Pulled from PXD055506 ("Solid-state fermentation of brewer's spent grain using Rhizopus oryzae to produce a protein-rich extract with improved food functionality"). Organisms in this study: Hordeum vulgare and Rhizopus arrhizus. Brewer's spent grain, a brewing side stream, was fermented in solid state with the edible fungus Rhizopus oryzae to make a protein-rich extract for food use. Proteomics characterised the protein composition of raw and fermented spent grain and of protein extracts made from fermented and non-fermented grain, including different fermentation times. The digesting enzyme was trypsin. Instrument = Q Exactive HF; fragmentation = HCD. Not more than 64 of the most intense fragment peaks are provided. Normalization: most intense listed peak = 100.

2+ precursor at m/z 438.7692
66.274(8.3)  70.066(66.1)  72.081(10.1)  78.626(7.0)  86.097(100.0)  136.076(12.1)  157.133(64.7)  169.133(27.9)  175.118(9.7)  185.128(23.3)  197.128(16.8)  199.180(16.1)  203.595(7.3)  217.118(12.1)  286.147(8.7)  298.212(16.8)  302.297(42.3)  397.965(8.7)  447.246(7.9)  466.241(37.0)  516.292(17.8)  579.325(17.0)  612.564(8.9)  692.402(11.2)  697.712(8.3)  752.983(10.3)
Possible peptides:
1. AILIYAGR, 95%
Mods: none
Formula: C41H69N11O10
Calculated monoisotopic mass: 875.5229 Da
Share of listed intensity explained: 52%
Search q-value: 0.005
Neutral mass: 875.524 Da
Fragment matches: 86.097 is immonium L/I; 136.076 is immonium Y; 157.133 is a2+; 175.118 is y1+; 185.128 is b2+; 286.147 is y3-NH3+; 298.212 is b3+; 466.241 is y4+; 579.325 is y5+; 692.402 is y6+